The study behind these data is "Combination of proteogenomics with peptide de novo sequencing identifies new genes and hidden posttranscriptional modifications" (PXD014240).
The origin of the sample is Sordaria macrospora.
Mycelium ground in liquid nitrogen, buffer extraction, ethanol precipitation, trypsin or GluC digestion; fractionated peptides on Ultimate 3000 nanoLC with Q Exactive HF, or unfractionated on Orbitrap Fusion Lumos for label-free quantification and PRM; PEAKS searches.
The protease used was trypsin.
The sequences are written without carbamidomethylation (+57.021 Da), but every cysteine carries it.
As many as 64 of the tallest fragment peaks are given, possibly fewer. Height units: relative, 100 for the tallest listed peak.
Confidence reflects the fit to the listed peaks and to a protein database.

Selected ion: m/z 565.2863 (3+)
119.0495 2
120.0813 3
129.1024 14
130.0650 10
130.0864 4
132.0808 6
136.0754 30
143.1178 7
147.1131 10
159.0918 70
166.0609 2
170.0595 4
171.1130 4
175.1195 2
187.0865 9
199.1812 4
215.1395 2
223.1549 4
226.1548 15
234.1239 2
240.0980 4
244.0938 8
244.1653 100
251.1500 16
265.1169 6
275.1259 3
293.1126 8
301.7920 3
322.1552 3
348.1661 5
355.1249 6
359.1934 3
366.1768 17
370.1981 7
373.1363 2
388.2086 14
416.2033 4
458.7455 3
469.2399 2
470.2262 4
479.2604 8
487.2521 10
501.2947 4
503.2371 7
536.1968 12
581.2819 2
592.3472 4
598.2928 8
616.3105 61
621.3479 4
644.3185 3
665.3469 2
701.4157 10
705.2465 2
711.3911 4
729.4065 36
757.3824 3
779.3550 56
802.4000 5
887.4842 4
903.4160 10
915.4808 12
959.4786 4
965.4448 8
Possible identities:
  LHHLDLWYEQDPK, highly likely
Modifications: none; Molecular formula: C79H112N20O22; Calculated monoisotopic mass: 1692.8260 Da; Precursor mass error: +6.5 ppm; Intensity explained: 82%; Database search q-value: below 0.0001; Species: Sordaria macrospora; Neutral mass: 1692.837 Da
Interpreted peaks: y1-H2O = 129.1024, y1-NH3 = 130.0864, imm(Y) = 136.0754, y1 = 147.1131, imm(W) = 159.0918, a2 = 223.1549, y2-H2O = 226.1548, int(QD) = 244.0938, y2 = 244.1653, b2 = 251.1500, int(YE-CO) = 265.1169, int(HH) = 275.1259, int(YE) = 293.1126, int(EQD-H2O) = 355.1249, y3 = 359.1934, int(HLD) = 366.1768, b3-H2O = 370.1981, int(EQD) = 373.1363, b3 = 388.2086, y4-H2O = 469.2399, y4-NH3 = 470.2262, int(HLDL) = 479.2604, y4 = 487.2521, b4 = 501.2947, int(HHLD) = 503.2371, int(YEQD) = 536.1968, y5-H2O = 598.2928, b5 = 616.3105, b6-H2O = 711.3911, b6 = 729.4065, y6 = 779.3550, a7 = 887.4842, b7 = 915.4808, y7 = 965.4448